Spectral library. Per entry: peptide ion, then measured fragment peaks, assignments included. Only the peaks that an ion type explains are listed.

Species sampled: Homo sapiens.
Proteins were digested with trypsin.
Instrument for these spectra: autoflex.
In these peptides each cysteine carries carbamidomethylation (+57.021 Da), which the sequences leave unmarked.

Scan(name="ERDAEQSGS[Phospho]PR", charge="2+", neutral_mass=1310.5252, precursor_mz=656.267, mz=[607.279, 647.261, 942.388, 272.172, 1040.369, 601.257, 485.246, 613.302, 816.341, 542.759, 591.747, 1026.380, 1022.349, 1039.458], RelativeIntensity=[100.0, 32.4, 26.8, 14.3, 4.3, 4.2, 3.2, 2.5, 1.9, 1.4, 1.3, 1.0, 1.0, 1.0], ion=["parent-H3PO4²⁺", "parent-H2O²⁺", "b9-H3PO4", "y2", "b9", "b5", "y5-H3PO4", "y6-H3PO4", "b7", "y10-H3PO4²⁺", "y10²⁺", "y9", "b9-H2O", "b10-H3PO4"])
ID confidence: 98%